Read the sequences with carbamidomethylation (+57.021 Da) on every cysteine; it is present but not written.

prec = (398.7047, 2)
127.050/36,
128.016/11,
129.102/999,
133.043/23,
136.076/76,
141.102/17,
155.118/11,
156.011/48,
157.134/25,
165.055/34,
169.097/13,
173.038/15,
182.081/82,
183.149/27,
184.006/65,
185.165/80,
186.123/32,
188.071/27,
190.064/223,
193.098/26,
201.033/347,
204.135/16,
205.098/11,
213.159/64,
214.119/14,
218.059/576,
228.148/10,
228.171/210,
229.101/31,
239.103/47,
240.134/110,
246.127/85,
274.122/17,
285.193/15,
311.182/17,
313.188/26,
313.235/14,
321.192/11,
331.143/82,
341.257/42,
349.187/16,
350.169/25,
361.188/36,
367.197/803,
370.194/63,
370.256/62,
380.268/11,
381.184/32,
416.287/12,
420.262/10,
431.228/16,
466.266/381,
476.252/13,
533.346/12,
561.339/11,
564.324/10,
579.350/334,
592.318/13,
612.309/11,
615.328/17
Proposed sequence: GCLVKGY [0.99]
Modifications: only the fixed ones; Mass error: -0.1 ppm; Share of listed intensity explained: 60%; Cleavages seen: 6 of 6; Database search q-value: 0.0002; Neutral mass: 795.395 Da; Residues the ladder does not order: none
Assigned peaks:
ion	m/z
y_3	367.197
b_2	218.059
y_4	466.266
y_5	579.350
a_2	190.064
internal-VK	228.171
internal-CL-CO	246.127
y_1	182.081
b_3	331.143
internal-LV-CO	185.165
imm Y	136.076
internal-LV	213.159
y_6 2+	370.194
y_2	239.103
internal-LVK	341.257
internal-KG	186.123
y_3-NH3	350.169
imm C(cam)	133.043
b_6	615.328
internal-CL	274.122
y_3-H2O	349.187
internal-VKG	285.193

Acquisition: The sample analysed here came from Homo sapiens. The enzyme used for digestion was chymotrypsin. The peptide ions were fragmented by HCD; the mass spectrometer was Q Exactive.